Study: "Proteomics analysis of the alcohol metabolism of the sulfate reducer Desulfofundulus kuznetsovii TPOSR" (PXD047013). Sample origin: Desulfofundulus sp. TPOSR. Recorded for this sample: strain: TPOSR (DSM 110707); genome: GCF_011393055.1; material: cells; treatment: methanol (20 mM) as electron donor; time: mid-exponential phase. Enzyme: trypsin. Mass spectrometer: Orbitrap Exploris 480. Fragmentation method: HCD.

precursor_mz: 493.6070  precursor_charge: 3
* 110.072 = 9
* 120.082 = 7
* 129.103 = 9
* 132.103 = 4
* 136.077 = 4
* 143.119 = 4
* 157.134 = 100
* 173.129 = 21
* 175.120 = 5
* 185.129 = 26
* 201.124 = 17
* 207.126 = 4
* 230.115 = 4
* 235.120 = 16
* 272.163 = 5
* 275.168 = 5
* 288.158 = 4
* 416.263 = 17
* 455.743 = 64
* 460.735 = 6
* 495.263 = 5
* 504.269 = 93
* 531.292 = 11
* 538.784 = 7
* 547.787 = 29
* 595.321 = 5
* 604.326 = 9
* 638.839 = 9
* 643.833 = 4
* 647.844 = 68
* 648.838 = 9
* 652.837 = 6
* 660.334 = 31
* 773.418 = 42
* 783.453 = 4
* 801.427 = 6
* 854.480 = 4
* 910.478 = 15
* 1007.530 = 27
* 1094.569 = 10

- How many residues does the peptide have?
  14 residues long.

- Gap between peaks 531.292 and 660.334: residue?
  The two peaks differ by 129.042; this matches glutamate (E), residue mass 129.043.

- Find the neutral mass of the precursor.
  Subtract 1.00728 from the m/z and multiply the result by 3: 1477.799 Da.

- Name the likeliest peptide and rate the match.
  ALSLSPHLEDLAGR (very high)

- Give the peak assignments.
  157.134 is a2 | 504.269 is y9++ | 647.844 is y12++ | 455.743 is y8++ | 773.418 is y7 | 660.334 is y6 | 547.787 is y10++ | 1007.530 is y9 | 185.129 is b2 | 173.129 is LS-CO internal | 201.124 is LS internal | 416.263 is y4 | 235.120 is PH internal | 910.478 is y8 | 531.292 is y5 | 1094.569 is y10 | 604.326 is y11++ | 638.839 is y12-H2O++ | 110.072 is Imm-H | 538.784 is y10-H2O++ | 495.263 is y9-H2O++ | 175.120 is y1 | 595.321 is y11-H2O++ | 272.163 is b3 | 288.158 is SLS internal | 207.126 is PH-CO internal

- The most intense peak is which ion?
  You are looking at a2 at m/z 157.134, which corresponds to the first 2 residues (AL), charge 1+, minus CO.

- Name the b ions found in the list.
  b2 and b3.